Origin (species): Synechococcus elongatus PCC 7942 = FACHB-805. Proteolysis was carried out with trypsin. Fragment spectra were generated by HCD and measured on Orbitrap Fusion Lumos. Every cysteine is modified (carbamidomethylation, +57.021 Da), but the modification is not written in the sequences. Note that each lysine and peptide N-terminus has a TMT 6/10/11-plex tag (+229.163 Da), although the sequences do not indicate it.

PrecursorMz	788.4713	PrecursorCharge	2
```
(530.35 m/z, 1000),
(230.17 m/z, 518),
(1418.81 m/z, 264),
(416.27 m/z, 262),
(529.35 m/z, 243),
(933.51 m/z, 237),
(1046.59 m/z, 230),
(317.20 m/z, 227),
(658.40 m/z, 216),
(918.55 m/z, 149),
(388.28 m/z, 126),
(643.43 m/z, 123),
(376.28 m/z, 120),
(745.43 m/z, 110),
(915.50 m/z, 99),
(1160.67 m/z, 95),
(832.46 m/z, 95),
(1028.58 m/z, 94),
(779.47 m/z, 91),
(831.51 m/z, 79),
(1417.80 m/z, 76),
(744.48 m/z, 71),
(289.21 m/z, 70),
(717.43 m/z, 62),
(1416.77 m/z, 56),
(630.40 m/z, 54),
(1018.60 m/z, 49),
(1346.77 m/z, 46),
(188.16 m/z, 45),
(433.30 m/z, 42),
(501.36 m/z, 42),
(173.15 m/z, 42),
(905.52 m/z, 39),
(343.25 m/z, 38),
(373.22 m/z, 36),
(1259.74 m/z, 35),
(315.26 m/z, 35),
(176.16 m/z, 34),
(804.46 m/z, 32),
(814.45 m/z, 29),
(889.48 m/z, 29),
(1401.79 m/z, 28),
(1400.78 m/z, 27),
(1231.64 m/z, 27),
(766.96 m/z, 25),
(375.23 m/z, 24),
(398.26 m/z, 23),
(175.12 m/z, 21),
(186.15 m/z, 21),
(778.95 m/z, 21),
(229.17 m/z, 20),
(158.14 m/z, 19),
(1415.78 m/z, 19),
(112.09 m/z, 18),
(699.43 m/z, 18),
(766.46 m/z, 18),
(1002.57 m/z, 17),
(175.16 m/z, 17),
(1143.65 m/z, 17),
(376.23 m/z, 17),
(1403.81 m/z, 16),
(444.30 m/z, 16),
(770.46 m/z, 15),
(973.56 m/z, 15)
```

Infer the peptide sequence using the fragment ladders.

The precursor ion at m/z 788.4713 carries charge 2+, so its neutral mass is 1574.928 Da.

y fragments, read from the C-terminus, starting with one water and one proton (19.018):
y1 376.28: +357.26 = K(+229.16)
y2 433.30: +57.02 = G
y3 530.35: +97.05 = P
y4 643.43: +113.08 = L/I
y5 744.48: +101.05 = T
y6 831.51: +87.03 = S
y7 918.55: +87.04 = S
y9 1160.67: +242.12 = a gap, perhaps E + L/I, or N + Q
y10 1259.74: +99.07 = V
The last y ion falls 316.20 short of MH+, which corresponds to S with the terminal +229.16

In the b series, reading runs from the N-terminus and begins at a proton (1.007):
b1 317.20: +316.19 = S with the terminal +229.16
b2 416.27: +99.07 = V
b3 529.35: +113.08 = L/I
b4 658.40: +129.05 = E
b5 745.43: +87.03 = S
b6 832.46: +87.03 = S
b7 933.51: +101.05 = T
b8 1046.59: +113.08 = L/I
b9 1143.65: +97.06 = P
Last b ion to whole peptide (MH+, less water): 414.27 = a gap, perhaps G + K(+229.16)

matched_peptide = SVLESSTLPGK; calculated_mass = 1574.929 Da. Caveat: nothing in these steps tells L from I.

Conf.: 0.99
Fragment assignments: {"376.28": "y1", "433.30": "y2", "530.35": "y3", "643.43": "y4", "744.48": "y5", "831.51": "y6", "918.55": "y7", "1160.67": "y9", "1259.74": "y10", "317.20": "b1", "416.27": "b2", "529.35": "b3", "658.40": "b4", "745.43": "b5", "832.46": "b6", "933.51": "b7", "1046.59": "b8", "1143.65": "b9", "398.26": "b2-H2O", "814.45": "b6-H2O", "915.50": "b7-H2O", "1028.58": "b8-H2O", "289.21": "a1", "388.28": "a2", "501.36": "a3", "630.40": "a4", "717.43": "a5", "804.46": "a6", "905.52": "a7", "1018.60": "a8", "779.47": "precursor-H2O(2+)", "230.17": "cleaved tag"}